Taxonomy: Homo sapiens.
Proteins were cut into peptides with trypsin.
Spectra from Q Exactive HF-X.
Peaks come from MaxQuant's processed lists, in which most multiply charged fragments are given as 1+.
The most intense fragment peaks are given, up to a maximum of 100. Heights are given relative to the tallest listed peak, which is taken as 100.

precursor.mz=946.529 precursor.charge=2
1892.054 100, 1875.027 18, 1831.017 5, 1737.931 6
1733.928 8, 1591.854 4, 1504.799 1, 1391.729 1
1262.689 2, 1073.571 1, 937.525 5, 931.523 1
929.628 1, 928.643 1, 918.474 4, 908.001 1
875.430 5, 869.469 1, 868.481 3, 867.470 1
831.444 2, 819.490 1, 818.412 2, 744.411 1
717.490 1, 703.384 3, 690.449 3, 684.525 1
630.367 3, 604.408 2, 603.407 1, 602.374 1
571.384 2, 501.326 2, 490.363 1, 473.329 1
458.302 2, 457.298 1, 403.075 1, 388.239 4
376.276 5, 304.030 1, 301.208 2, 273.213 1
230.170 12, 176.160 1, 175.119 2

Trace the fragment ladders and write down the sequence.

At charge 2+, a precursor m/z of 946.529 gives a neutral mass of 1891.043 Da.

y ladder, read from the C-terminal end, beginning with water plus a proton (19.018):
y1 175.119: +156.101 = R
y(n) 690.449: +515.330 = a gap, left open
y(n) 819.490: +129.041 = E
y(n) 1262.689: +443.199 = a gap, left open
y(n) 1391.729: +129.040 = E
y(n) 1591.854: +200.125 = perhaps L/I + S, or T + V (order unknown)
Remaining mass between the last y ion and MH+: 300.20 = A with the terminal +229.16

The b series is read from the N-terminus and starts from a proton (1.007):
b1 301.208: +300.201 = A with the terminal +229.16
b2 388.239: +87.031 = S
b3 501.326: +113.087 = L/I
b4 630.367: +129.041 = E
b5 744.411: +114.044 = N
b6 831.444: +87.033 = S
b8 1073.571: +242.127 = perhaps E + L/I (order unknown)

Result: (tmt)-ASLENS[gap 242.127]E[gap 515.330]R, incomplete where a mass is shown. L stands for leucine or isoleucine, which have the same mass.

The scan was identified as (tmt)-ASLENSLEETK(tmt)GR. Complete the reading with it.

242.127 Da is LE, whose residues add up to 242.127.
515.330 Da is TK(tmt)G, whose residues add up to 515.327.
The whole peptide comes to 1891.042 Da, against 1891.043 measured.

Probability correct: 99%
Fragment annotation: y1 = 175.119, y4 = 690.449, y5 = 819.490, y9 = 1262.689, y10 = 1391.729, y12 = 1591.854, b1 = 301.208, b2 = 388.239, b3 = 501.326, b4 = 630.367, b5 = 744.411, b6 = 831.444, b8 = 1073.571, a1 = 273.213, a3 = 473.329, a4 = 602.374, prec-H2O(2+) = 937.525, prec = 1892.054, tag ion = 230.170